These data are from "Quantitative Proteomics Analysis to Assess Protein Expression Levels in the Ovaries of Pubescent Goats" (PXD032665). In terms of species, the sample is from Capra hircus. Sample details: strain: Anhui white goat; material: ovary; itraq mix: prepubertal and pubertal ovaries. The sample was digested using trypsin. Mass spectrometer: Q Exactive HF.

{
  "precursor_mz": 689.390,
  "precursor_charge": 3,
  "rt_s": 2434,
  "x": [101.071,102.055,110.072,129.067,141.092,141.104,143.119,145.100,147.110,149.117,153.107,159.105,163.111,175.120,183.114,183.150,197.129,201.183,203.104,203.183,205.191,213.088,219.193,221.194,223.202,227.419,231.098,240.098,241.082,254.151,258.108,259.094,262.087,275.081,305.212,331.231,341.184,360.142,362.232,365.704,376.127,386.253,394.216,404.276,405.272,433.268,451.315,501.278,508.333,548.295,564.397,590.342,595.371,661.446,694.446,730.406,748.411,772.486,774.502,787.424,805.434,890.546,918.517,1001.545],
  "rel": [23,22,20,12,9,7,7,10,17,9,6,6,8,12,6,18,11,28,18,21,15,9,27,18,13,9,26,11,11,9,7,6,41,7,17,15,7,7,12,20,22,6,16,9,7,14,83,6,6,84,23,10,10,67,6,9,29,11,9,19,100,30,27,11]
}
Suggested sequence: (+304.21)-GADLSGITEEQPLK(+304.21)
Confidence in the match: 99%
Runners-up: none
Calculated mass: 2065.1517 Da
Intensity explained: 55%
Measured neutral mass: 2065.148 Da
Peak assignments:
101.071,Imm-Q
102.055,Imm-E
203.104,TE-CO internal
213.088,TE-H2O internal
231.098,TE internal
240.098,EQ-H2O internal
258.108,EQ internal
305.212,whole tag
331.231,y3++
362.232,b1
405.272,a2
433.268,b2
451.315,y1
548.295,b3
564.397,y2
661.446,y3
730.406,b5-H2O
748.411,b5
772.486,y4-NH3
787.424,b6-H2O
805.434,b6
918.517,b7
1001.545,b8-H2O